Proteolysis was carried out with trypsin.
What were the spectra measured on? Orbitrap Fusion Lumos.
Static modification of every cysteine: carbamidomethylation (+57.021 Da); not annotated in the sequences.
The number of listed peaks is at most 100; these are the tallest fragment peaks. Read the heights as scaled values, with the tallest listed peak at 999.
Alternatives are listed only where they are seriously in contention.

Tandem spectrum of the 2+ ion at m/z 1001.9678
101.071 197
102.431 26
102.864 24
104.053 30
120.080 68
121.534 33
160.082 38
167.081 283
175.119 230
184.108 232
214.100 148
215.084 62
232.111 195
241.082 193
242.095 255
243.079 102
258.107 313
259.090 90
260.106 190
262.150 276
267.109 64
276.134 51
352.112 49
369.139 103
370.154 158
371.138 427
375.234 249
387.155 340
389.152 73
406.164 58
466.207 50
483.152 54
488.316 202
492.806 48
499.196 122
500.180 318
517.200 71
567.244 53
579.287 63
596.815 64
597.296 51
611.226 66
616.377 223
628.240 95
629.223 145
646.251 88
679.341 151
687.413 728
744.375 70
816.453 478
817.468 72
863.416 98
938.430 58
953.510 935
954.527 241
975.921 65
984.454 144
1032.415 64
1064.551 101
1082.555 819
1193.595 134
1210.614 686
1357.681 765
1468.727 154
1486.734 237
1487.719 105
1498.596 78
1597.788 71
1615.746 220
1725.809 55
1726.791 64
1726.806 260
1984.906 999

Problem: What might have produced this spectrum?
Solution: QMQEEFQEHEAQLLSR
How sure: confident, 99%

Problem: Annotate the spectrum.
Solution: {"y1": 175.12, "y2": 262.15, "y3": 375.23, "y4": 488.32, "y5": 616.38, "y6": 687.41, "y7": 816.45, "y8": 953.51, "y9": 1082.56, "y10": 1210.61, "y11": 1357.68, "y11^2+": 679.34, "y12": 1486.73, "y13": 1615.75, "b2": 260.11, "b4": 517.20, "b5": 646.25, "y9-H2O": 1064.55, "y10-NH3": 1193.60, "y10-H2O^2+": 596.82, "y10-NH3^2+": 597.30, "y12-H2O": 1468.73, "y14-H2O": 1725.81, "y14-NH3": 1726.81, "y14-H2O^2+": 863.42, "b2-H2O": 242.10, "b2-NH3": 243.08, "b3-H2O": 370.15, "b3-NH3": 371.14, "b4-H2O": 499.20, "b4-NH3": 500.18, "b5-H2O": 628.24, "b5-NH3": 629.22, "b8-H2O": 1032.42, "b12-NH3": 1498.60, "a1": 101.07, "a2": 232.11, "int EE-H2O": 241.08, "int QE": 258.11, "int EE": 259.09, "int EH": 267.11, "int FQ": 276.13, "Imm-M": 104.05, "Imm-F": 120.08}